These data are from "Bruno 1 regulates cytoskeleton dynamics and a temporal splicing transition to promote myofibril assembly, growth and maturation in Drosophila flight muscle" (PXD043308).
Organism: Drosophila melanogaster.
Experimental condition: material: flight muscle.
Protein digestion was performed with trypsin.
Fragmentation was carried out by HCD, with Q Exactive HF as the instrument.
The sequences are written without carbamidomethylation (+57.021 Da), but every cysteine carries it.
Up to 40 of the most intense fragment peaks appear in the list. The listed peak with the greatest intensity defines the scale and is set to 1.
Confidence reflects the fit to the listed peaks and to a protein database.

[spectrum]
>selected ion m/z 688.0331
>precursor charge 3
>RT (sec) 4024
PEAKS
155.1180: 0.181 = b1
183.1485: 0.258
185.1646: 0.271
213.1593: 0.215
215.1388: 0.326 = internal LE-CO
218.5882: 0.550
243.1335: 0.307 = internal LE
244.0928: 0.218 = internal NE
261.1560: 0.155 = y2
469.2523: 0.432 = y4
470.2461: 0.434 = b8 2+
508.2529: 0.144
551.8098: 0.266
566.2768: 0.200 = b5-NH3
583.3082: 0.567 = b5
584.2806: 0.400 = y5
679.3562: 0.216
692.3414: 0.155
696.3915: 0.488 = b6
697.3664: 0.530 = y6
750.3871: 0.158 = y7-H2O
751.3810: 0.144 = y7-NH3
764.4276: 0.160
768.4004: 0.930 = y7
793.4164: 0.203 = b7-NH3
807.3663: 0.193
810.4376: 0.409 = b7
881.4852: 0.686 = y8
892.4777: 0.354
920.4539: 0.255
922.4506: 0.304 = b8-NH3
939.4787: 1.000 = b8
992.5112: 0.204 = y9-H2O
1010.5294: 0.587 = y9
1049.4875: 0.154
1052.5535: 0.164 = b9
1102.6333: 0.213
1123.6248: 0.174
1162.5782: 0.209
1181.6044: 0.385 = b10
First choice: [Delta:H(2)C(2)]-KLEADINELEIALDHANK [highly likely]
PTMs: an acetaldehyde adduct on the N-terminus; Theoretical neutral mass: 2061.0742 Da; Precursor error: +1.6 ppm; Residues whose order the peaks leave open: L2-D5, H15-A16, N17-K18